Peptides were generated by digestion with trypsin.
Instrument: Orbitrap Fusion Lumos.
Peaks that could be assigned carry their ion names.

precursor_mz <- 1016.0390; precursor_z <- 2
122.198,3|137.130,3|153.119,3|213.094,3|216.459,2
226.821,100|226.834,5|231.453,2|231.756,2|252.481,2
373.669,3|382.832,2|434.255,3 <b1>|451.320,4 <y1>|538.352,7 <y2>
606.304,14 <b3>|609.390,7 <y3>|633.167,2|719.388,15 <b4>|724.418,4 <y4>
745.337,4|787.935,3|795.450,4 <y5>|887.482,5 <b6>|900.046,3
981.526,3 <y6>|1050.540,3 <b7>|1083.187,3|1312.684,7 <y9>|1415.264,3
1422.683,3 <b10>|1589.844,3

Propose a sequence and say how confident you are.
(+304.21)-EGDLPAYWADASK(+304.21) [99%]

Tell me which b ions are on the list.
b1, b3, b4, b6, b7 and b10.

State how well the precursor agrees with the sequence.
The error is +1.4 ppm, given a calculated m/z of 1016.0376.

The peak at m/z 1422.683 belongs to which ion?
The annotation at m/z 1422.683 is b10, which stands for the first 10 residues (EGDLPAYWAD), charge 1+.

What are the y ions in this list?
y1, y2, y3, y4, y5, y6 and y9.